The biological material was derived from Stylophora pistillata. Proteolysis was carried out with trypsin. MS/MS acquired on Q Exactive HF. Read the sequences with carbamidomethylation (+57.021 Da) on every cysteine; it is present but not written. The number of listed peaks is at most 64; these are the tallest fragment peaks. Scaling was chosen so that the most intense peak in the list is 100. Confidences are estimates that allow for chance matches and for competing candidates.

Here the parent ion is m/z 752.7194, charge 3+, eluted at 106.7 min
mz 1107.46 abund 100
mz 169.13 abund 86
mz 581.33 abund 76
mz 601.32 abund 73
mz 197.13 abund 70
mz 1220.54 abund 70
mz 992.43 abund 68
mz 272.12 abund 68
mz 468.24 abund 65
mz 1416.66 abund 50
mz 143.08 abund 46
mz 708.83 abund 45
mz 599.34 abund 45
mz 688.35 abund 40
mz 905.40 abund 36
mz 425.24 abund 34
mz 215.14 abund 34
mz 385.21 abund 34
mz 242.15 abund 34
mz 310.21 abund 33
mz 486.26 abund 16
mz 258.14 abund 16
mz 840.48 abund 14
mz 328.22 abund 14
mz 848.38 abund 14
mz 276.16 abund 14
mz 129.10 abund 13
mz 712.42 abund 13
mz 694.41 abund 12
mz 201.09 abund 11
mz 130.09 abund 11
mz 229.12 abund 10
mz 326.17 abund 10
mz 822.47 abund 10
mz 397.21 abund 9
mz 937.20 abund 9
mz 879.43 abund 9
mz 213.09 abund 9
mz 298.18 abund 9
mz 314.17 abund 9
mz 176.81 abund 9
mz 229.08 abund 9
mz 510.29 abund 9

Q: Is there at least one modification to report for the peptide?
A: No modifications to list.

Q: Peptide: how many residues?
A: Length: 21 residues.

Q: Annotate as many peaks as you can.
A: 129.10 = y1-H2O; 130.09 = y1-NH3; 143.08 = b2; 169.13 = internal-PV-CO; 197.13 = internal-PV; 201.09 = internal-AE; 213.09 = internal-PD; 215.14 = internal-LT; 229.12 = internal-ID; 242.15 = internal-LQ; 258.14 = y2-H2O; 272.12 = b3; 276.16 = y2; 310.21 = internal-PVI; 314.17 = internal-AEL; 326.17 = internal-PDI; 328.22 = internal-LTI; 385.21 = b4; 425.24 = internal-PVID; 468.24 = b5-H2O; 486.26 = b5; 581.33 = b6-H2O; 599.34 = b6; 601.32 = y5; 688.35 = y6; 694.41 = b7-H2O; 708.83 = y13++; 712.42 = b7; 822.47 = b8-H2O; 840.48 = b8; 848.38 = y7; 905.40 = y8; 992.43 = y9; 1107.46 = y10; 1220.54 = y11; 1416.66 = y13

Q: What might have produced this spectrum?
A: AAELTILQPVIDSGCSPDIEK
Probability correct: 99%

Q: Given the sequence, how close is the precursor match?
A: Theory gives m/z 752.7191; the error is then +0.4 ppm.

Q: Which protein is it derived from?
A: Frizzled-4 (Fzd4, A0A2B4SXW0), residues 444 to 464.